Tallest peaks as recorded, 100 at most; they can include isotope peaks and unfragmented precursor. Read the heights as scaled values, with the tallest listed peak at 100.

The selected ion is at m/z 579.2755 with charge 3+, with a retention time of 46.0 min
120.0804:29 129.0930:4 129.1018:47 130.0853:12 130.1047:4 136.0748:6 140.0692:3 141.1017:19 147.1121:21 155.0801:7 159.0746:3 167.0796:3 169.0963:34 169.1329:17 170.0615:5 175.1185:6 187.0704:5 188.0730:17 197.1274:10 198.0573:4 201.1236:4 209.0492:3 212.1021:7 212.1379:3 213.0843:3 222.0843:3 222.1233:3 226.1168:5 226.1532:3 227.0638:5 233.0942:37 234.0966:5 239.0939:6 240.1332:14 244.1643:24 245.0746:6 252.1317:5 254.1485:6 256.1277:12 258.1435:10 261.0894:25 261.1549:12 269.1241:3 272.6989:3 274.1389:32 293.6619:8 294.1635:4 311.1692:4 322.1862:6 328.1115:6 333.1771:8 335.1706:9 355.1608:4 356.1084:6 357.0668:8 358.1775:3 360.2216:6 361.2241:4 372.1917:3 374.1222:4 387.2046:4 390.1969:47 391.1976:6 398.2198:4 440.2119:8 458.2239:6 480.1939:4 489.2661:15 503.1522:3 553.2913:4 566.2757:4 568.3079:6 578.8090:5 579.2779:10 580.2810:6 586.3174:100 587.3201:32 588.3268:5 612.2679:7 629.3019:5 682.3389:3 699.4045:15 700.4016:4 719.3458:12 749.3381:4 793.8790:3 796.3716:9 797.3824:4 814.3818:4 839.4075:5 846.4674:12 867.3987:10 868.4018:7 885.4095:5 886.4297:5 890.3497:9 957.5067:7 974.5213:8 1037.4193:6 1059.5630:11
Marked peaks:
147.1121 y(1)
333.1771 y(3)
390.1969 y(4)
489.2661 y(5)
586.3174 y(6)
293.6619 y(6)²⁺
699.4045 y(7)
846.4674 y(8)
974.5213 y(9)
261.0894 b(2)
890.3497 b(7)
1037.4193 b(8)
129.1018 y(1)-H2O
130.0853 y(1)-NH3
258.1435 y(2)-H2O
568.3079 y(6)-H2O
957.5067 y(9)-NH3
793.8790 y(14)-H2O²⁺
233.0942 a(2)
579.2779 precursor³⁺
159.0746 internal GE-CO
169.1329 internal PV-CO
187.0704 internal GE
197.1274 internal PV
227.0638 internal ED-H2O
245.0746 internal ED
254.1485 internal PVG
311.1692 internal PVGG
440.2119 internal PVGGE
120.0804 F immonium
130.1047 y(1)-H2O isotope
234.0966 a(2) isotope
294.1635 y(6)²⁺ isotope
391.1976 y(4) isotope
587.3201 y(6) isotope
588.3268 y(6) 2nd isotope
700.4016 y(7) isotope
Ranked matches:
1) MEEDEKQFLPVGGEK, probability 0.99
Modified residues: none | Elemental formula: C75H118N18O27S | Monoisotopic mass: 1734.8135 Da | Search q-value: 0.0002

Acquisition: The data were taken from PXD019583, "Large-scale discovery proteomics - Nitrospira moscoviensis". Source organism: Nitrospira moscoviensis. Experimental condition: run type: fraction series; strain: M-1; genome: NZ_CP011801.1; material: cells; medium: NOB mineral salts medium with nitrite; setting: membrane bioreactor, steady state; extract: soluble protein fraction, high pH reversed-phase fractionated; fraction: high pH fraction 2. Protein cleavage by trypsin. Instrument = Q Exactive.